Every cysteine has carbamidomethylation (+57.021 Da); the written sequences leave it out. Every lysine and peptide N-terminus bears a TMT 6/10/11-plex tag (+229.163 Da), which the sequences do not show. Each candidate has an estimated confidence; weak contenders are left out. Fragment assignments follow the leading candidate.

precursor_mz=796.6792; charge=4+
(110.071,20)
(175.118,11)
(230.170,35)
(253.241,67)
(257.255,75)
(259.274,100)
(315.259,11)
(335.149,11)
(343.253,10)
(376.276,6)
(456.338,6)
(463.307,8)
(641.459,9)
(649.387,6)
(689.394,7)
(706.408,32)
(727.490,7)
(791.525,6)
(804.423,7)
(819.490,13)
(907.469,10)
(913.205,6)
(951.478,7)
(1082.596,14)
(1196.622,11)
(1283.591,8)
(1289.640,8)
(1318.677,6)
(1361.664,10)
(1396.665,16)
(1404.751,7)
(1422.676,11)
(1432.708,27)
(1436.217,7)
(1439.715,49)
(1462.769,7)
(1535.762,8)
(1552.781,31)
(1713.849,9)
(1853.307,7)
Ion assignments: 175.118 y1, 335.149 y2, 1196.622 y7, 1439.715 y9, 1552.781 y10, 343.253 b1, 1404.751 b8, 804.423 y4-NH3, 951.478 y5-NH3, 1422.676 y9-NH3, 1535.762 y10-NH3, 315.259 a1, 230.170 cleaved tag
Suggested sequence: LKWAEASCNIINEDLFKECR
Conf.: 0.90
Mass error: +1.6 ppm
Bonds covered: 7 of 19
From protein: SCO-spondin (MGAL_10B040589, A0A8B6DPQ0)
Observed mass: 3182.688 Da

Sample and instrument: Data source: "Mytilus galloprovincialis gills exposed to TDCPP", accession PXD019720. Source organism: Mytilus galloprovincialis. Enzyme: trypsin. The peptides were measured on LTQ Orbitrap Elite.